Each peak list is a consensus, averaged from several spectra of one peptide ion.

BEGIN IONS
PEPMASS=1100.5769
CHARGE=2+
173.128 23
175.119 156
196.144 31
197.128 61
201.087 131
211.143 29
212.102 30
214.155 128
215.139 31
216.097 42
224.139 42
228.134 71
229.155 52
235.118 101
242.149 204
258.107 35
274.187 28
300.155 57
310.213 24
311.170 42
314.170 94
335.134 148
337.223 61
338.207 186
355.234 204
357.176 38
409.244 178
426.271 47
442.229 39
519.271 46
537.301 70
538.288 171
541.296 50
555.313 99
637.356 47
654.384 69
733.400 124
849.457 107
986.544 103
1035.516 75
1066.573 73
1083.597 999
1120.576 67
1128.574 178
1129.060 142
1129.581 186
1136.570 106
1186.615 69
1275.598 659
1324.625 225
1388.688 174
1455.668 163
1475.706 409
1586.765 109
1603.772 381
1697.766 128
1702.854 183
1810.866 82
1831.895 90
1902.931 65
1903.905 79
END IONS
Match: QLLAEVQSIC[Dioxidation]PPGVTIMNVR - 99%
PTMs: dioxidation on C10
Formula: C94H162N26O30S2
Intensity explained: 41%
From protein: UTP--glucose-1-phosphate uridylyltransferase (galF, P0AAB6)
Protein's organism: Escherichia coli
Stretches of unproven order: Q1-L2, Q7-C10, P12-V14, T15-I16, M17-N18
Fragment ions:
| m/z | ion |
|---|---|
| 175.119 | y1 |
| 274.187 | y2 |
| 519.271 | y4 |
| 733.400 | y6 |
| 986.544 | y9 |
| 1083.597 | y10 |
| 242.149 | b2 |
| 355.234 | b3 |
| 426.271 | b4 |
| 555.313 | b5 |
| 654.384 | b6 |
| 1066.573 | y10-NH3 |
| 224.139 | b2-H2O |
| 337.223 | b3-H2O |
| 338.207 | b3-NH3 |
| 409.244 | b4-NH3 |
| 537.301 | b5-H2O |
| 538.288 | b5-NH3 |
| 637.356 | b6-NH3 |
| 214.155 | a2 |
| 300.155 | internal AEV |
| 314.170 | internal LAE |
| 357.176 | internal EVQ |

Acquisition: Sampled organism(s): Escherichia coli. Spectra were acquired by HCD fragmentation.